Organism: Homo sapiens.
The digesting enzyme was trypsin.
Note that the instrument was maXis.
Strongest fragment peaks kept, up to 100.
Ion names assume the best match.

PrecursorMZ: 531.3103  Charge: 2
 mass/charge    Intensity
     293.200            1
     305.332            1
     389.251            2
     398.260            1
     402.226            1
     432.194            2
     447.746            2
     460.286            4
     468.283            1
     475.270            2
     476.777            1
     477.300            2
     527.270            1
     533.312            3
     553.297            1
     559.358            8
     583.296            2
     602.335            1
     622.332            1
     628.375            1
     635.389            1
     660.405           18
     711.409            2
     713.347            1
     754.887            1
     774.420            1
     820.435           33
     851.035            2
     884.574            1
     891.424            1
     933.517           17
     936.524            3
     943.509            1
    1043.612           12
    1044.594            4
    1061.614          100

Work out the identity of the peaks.
389.251 y3, 432.194 internal C(cam)TVA, 460.286 y4, 559.358 y5, 602.335 b5, 660.405 y6, 774.420 b7, 820.435 y7, 933.517 y8, 1061.614 p

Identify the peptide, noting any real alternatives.
KLC(cam)TVATLR
Assignment confidence: 99%

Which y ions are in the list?
y3, y4, y5, y6, y7 and y8.